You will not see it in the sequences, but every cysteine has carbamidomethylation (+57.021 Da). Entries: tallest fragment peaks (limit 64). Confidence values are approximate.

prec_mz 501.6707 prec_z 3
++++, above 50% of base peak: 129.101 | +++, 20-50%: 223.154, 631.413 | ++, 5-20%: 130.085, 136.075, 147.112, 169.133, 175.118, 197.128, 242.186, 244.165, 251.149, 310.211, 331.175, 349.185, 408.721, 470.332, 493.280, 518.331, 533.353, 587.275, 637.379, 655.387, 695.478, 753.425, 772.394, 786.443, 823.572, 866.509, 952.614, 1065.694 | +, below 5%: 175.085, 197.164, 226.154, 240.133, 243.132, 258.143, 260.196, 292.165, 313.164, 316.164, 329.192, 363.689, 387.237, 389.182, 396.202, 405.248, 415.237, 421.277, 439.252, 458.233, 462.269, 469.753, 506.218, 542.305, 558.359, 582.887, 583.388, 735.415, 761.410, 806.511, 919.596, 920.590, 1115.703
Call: LKPVIEKPKPILK, probability 0.99
Mods: none
Elemental formula: C73H131N17O16
Error: -3.8 ppm
Bonds covered: 9 of 12
Protein's organism: Flavobacterium johnsoniae
Neutral mass: 1501.990 Da
Interpreted peaks: y1-H2O = 129.101; y1-NH3 = 130.085; y1 = 147.112; b2 = 242.186; y2 = 260.196; internal PVI = 310.211; b4-NH3 = 421.277; internal PVIE = 439.252; y4 = 470.332; y9(2+) = 533.353; y10(2+) = 582.887; y10(2+)+i = 583.388; y11(2+) = 631.413; y6 = 695.478; y7 = 823.572; y8 = 952.614; y9 = 1065.694

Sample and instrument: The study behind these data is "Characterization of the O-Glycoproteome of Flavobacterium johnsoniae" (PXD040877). Sample source (organism): Flavobacterium johnsoniae UW101. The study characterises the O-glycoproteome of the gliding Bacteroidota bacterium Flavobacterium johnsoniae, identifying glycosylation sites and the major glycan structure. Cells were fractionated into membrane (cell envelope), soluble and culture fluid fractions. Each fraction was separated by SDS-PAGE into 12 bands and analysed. Digest: trypsin. The instrument in this experiment was Orbitrap Fusion Lumos.